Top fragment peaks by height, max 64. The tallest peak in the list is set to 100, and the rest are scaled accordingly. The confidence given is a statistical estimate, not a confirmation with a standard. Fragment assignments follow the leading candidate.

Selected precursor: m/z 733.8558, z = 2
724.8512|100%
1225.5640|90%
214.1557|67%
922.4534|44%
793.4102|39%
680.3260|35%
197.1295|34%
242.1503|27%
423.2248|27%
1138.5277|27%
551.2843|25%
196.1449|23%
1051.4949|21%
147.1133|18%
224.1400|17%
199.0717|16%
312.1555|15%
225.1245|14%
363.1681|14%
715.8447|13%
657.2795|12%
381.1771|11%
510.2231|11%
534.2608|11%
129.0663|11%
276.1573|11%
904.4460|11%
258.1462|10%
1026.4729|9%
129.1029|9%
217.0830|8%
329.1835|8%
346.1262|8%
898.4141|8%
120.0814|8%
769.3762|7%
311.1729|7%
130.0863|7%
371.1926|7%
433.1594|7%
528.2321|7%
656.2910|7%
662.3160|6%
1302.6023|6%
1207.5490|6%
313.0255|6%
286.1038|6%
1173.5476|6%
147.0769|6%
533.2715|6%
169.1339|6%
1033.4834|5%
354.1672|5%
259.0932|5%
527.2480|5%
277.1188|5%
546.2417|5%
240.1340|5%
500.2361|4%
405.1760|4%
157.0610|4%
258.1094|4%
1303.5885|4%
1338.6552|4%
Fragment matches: 147.11 -> y1 | 276.16 -> y2 | 423.22 -> y3 | 551.28 -> y4 | 680.33 -> y5 | 793.41 -> y6 | 922.45 -> y7 | 1051.49 -> y8 | 1138.53 -> y9 | 1225.56 -> y10 | 1338.66 -> y11 | 242.15 -> b2 | 329.18 -> b3 | 129.10 -> y1-H2O | 130.09 -> y1-NH3 | 258.15 -> y2-H2O | 533.27 -> y4-H2O | 534.26 -> y4-NH3 | 662.32 -> y5-H2O | 904.45 -> y7-H2O | 1033.48 -> y8-H2O | 1207.55 -> y10-H2O | 224.14 -> b2-H2O | 225.12 -> b2-NH3 | 311.17 -> b3-H2O | 312.16 -> b3-NH3 | 527.25 -> b5-H2O | 528.23 -> b5-NH3 | 656.29 -> b6-H2O | 657.28 -> b6-NH3 | 769.38 -> b7-H2O | 898.41 -> b8-H2O | 1026.47 -> b9-H2O | 1173.55 -> b10-H2O | 214.16 -> a2 | 724.85 -> precursor-H2O++ | 199.07 -> internal SE-H2O | 217.08 -> internal SE | 258.11 -> internal EQ | 259.09 -> internal EE | 277.12 -> internal FQ[Deamidated] | 346.13 -> internal SEE | 371.19 -> internal LEQ | 405.18 -> internal EQF | 433.16 -> internal SSEE | 500.24 -> internal ELEQ | 120.08 -> F immonium
Candidate sequences:
- QLSSEELEQFQ[Deamidated]K: secure, 99%
Modifications: deamidation on Q11
Elemental formula: C63H99N15O25
Monoisotopic mass: 1465.6937 Da
Precursor mass error: +2.3 ppm
Share of listed intensity explained: 83%
Cleavages seen: 11 of 11
Protein: Isoleucine--tRNA ligase, cytoplasmic (IARS1, P41252)
Neutral mass: 1465.697 Da
Order not shown by the fragments: none

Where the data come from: The sample analysed here came from Homo sapiens. The protease used was trypsin. Dissociation method: HCD.